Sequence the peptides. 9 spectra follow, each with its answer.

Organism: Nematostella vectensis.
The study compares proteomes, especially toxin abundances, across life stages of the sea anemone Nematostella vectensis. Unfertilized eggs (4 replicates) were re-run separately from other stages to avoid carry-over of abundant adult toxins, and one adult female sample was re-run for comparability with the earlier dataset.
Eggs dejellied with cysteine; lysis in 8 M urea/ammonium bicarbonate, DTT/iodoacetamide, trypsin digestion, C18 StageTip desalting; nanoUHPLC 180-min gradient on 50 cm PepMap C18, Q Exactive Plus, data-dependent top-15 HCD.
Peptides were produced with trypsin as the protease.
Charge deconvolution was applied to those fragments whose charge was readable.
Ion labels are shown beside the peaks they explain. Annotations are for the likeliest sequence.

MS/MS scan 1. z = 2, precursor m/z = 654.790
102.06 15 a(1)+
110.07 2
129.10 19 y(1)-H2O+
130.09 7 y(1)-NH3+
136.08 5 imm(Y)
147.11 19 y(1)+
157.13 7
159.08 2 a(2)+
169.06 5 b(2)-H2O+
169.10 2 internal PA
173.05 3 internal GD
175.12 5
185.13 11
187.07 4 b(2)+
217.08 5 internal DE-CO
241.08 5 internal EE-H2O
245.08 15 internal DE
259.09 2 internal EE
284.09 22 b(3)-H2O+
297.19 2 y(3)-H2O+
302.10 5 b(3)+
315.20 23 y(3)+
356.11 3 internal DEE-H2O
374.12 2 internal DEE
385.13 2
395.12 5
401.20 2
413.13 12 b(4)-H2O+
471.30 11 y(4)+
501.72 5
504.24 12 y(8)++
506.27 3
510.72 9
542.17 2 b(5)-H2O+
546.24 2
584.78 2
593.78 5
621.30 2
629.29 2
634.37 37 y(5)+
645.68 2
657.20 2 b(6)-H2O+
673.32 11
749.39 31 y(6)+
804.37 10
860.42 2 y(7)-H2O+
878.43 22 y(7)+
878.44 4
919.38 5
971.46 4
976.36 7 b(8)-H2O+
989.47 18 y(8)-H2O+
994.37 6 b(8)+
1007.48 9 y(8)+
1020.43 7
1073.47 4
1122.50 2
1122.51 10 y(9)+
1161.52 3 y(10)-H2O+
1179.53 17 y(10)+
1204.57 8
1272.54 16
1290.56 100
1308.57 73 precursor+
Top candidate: EGDEEDYRPAK
Confidence: 0.99
Also possible: none
Elemental formula: C54H81N15O23 | Explained intensity: 65% | Protein match: Uncharacterized protein (NEMVEDRAFT_v1g197490, A7RI76)

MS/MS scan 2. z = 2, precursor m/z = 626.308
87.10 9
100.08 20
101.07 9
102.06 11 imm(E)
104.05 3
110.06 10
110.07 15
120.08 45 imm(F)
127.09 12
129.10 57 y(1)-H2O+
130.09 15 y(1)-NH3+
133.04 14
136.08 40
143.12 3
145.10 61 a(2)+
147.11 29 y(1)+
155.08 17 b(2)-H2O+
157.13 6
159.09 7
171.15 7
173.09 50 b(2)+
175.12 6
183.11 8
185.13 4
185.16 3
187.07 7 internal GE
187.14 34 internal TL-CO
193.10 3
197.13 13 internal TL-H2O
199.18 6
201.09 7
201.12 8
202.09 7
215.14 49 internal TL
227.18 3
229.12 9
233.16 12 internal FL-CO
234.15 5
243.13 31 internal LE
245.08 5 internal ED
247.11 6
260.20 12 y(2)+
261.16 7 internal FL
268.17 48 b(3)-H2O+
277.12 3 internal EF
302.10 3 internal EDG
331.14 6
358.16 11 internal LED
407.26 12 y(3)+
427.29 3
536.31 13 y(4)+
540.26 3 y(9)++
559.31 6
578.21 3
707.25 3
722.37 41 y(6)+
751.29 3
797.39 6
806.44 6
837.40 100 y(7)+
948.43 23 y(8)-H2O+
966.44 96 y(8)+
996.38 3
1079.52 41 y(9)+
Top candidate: ATLEDGEEFLK
Confidence: 0.99
Also possible: none
Elemental formula: C55H86N12O21 | Explained intensity: 76% | Protein match: Uncharacterized protein (NEMVEDRAFT_v1g242530, A7S372)

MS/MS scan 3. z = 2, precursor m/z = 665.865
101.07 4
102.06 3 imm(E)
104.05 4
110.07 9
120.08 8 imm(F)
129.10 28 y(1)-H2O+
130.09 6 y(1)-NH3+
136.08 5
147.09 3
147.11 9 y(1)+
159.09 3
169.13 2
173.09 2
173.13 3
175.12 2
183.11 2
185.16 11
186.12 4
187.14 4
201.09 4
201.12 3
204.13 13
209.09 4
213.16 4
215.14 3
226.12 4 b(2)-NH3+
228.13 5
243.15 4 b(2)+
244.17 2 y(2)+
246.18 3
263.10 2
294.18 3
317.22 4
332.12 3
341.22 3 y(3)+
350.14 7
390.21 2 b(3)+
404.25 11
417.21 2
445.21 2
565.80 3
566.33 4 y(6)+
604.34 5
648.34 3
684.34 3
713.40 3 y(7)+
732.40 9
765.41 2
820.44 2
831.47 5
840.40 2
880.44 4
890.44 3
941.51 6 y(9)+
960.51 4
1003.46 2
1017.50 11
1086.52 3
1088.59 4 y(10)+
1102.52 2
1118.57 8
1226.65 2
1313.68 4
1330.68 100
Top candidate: NKFEVFPAGPPK
Confidence: 0.90
Also possible: none
Elemental formula: C64H95N15O16 | Explained intensity: 22% | Protein match: Leucine-rich repeat protein soc-2 homolog (v1g189306, A7SFP1)

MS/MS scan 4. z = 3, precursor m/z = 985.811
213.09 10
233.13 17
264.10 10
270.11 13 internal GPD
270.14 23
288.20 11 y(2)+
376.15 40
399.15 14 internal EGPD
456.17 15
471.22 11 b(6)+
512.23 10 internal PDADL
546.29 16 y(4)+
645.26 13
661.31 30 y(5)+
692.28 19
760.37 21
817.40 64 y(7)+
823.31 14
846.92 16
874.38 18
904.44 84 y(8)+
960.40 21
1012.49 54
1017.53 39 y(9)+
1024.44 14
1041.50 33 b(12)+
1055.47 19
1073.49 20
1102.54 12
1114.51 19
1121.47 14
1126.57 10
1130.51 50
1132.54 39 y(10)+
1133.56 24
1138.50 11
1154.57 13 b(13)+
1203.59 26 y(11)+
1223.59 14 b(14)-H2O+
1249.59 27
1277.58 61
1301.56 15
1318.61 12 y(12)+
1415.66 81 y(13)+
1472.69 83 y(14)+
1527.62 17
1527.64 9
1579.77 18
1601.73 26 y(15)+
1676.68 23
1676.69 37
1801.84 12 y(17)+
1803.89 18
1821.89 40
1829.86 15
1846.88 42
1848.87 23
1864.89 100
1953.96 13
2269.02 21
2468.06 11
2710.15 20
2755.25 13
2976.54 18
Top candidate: GAAAAESAGQNLLSLEGPDADLSGVDEELR
Confidence: 0.99
Also possible: none
Elemental formula: C122H199N35O50 | Explained intensity: 38% | Protein match: Uncharacterized protein (NEMVEDRAFT_v1g211304, A7SF37)

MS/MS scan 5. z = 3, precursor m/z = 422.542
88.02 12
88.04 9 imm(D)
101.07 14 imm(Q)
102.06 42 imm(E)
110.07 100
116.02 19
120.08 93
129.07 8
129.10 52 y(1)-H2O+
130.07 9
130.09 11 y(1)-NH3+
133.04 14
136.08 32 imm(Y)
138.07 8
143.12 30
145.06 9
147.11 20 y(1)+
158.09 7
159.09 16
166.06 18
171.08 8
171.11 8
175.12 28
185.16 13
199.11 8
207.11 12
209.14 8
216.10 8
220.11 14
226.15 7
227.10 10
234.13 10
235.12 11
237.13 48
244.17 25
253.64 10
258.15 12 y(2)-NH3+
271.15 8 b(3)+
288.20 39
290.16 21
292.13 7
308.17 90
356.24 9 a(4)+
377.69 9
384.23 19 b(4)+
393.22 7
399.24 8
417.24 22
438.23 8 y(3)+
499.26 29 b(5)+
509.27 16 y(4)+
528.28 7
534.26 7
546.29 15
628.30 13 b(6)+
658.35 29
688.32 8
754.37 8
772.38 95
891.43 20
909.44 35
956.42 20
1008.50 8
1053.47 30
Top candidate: RGGLDEEAYQK
Confidence: 0.90
Also possible: none
Elemental formula: C53H84N16O20 | Explained intensity: 22% | Protein match: Ketoreductase domain-containing protein (NEMVEDRAFT_v1g96329, A7RWS5)

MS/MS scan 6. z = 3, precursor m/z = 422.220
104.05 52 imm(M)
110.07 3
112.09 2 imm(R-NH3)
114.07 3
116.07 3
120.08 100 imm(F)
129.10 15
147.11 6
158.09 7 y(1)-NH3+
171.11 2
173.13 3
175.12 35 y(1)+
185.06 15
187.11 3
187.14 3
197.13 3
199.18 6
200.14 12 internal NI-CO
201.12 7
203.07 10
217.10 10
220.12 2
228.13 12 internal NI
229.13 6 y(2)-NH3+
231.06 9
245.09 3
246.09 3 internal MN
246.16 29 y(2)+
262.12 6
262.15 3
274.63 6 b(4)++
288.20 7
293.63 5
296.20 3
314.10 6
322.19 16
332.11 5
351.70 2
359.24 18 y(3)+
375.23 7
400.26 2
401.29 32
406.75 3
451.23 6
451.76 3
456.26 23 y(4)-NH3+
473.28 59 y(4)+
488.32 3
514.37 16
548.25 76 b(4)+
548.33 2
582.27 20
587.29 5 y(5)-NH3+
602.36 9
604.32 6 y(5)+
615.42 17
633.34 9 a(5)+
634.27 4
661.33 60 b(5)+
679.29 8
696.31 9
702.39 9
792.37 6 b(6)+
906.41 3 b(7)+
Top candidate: FREDLMNIAR
Confidence: 0.99
Also possible: none
Elemental formula: C54H89N17O16S | Explained intensity: 63%

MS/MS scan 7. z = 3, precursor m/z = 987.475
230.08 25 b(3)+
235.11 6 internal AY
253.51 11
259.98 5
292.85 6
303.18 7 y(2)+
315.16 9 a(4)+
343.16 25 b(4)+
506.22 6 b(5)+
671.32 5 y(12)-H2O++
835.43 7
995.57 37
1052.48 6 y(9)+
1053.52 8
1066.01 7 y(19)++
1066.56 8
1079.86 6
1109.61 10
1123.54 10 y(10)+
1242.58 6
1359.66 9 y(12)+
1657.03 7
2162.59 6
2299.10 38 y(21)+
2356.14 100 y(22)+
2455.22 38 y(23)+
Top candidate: DGGLYVGPAGVAYAFYHVATSGLFDEQR
Confidence: 0.90
Also possible: none
Elemental formula: C136H194N34O41 | Explained intensity: 71% | Protein match: LanC-like protein 3 homolog (NEMVEDRAFT_v1g102076, A7S2P7)

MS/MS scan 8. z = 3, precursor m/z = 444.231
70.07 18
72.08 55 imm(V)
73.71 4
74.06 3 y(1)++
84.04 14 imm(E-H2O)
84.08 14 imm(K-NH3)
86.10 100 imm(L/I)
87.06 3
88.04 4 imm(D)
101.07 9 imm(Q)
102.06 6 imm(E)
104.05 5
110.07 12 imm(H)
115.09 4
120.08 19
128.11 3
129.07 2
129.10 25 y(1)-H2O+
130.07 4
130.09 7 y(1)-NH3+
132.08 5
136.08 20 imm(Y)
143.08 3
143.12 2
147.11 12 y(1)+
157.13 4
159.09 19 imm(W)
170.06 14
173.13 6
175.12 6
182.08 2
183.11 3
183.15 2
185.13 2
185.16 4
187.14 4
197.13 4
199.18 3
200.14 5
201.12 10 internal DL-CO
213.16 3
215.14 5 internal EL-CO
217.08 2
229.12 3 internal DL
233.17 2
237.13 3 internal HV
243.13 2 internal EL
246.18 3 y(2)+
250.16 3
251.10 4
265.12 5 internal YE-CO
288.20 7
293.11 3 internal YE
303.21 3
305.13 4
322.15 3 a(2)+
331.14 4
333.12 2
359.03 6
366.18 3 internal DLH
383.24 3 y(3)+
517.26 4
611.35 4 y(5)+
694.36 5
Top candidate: WYELQDLHVK
Confidence: 0.90
Also possible: none
Elemental formula: C63H91N15O17 | Explained intensity: 65% | Protein match: Ubiquitin carboxyl-terminal hydrolase 39 (NEMVEDRAFT_v1g93567, A7RU34)

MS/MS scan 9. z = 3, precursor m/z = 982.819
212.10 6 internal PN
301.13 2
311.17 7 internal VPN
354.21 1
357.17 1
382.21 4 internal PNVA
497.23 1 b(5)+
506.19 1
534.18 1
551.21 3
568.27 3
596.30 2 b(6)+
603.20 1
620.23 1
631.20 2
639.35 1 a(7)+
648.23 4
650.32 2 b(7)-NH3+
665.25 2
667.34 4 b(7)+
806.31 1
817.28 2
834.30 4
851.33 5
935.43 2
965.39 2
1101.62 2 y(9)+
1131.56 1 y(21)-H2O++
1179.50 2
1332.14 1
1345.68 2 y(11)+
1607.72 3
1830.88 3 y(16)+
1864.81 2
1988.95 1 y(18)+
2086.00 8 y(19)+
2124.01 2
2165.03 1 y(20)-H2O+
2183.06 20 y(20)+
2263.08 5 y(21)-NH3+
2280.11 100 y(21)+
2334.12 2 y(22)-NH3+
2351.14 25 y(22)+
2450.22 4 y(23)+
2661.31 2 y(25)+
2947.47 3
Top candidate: GEVPNVAPPPSAPAAMDEDAIMNEVLRR
Confidence: 0.90
Also possible: none
Elemental formula: C125H204N36O42S2 | Explained intensity: 80% | Protein match: Cilia- and flagella-associated protein 36 (NEMVEDRAFT_v1g212454, A7SHQ3)